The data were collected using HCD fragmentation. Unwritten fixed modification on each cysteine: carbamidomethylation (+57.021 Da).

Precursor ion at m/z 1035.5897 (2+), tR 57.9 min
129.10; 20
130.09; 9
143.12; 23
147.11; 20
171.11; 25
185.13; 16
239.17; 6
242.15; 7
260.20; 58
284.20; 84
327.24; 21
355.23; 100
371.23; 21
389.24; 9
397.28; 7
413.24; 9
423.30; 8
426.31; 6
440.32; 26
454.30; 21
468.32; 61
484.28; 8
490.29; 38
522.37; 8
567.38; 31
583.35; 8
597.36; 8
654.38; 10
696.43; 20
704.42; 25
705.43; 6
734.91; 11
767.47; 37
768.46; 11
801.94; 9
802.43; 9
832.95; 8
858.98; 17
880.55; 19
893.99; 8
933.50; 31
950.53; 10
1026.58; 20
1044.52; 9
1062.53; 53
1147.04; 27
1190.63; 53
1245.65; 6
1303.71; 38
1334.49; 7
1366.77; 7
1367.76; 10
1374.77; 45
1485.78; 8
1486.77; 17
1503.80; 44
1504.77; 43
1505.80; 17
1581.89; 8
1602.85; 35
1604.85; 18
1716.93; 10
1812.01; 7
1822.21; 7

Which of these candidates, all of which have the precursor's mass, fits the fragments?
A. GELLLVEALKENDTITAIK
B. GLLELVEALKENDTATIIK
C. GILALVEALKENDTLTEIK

C fits best.

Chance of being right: 99%
Peak identities:
  129.10 y1-H2O
  130.09 y1-NH3
  143.12 a2
  147.11 y1
  171.11 b2
  185.13 internal LA
  260.20 y2
  284.20 b3
  327.24 a4
  355.23 b4
  371.23 y3-H2O
  389.24 y3
  397.28 internal LALV
  413.24 internal ALVE
  440.32 a5
  468.32 b5
  490.29 y4
  567.38 b6
  696.43 b7
  704.42 y6
  767.47 b8
  801.94 y14^2
  802.43 y7-NH3
  832.95 b16-NH3^2
  880.55 b9
  893.99 y16^2
  933.50 y8
  950.53 y17^2
  1026.58 precursor-H2O^2
  1044.52 y9-H2O
  1062.53 y9
  1190.63 y10
  1303.71 y11
  1366.77 b13
  1374.77 y12
  1485.78 y13-H2O
  1486.77 y13-NH3
  1503.80 y13
  1602.85 y14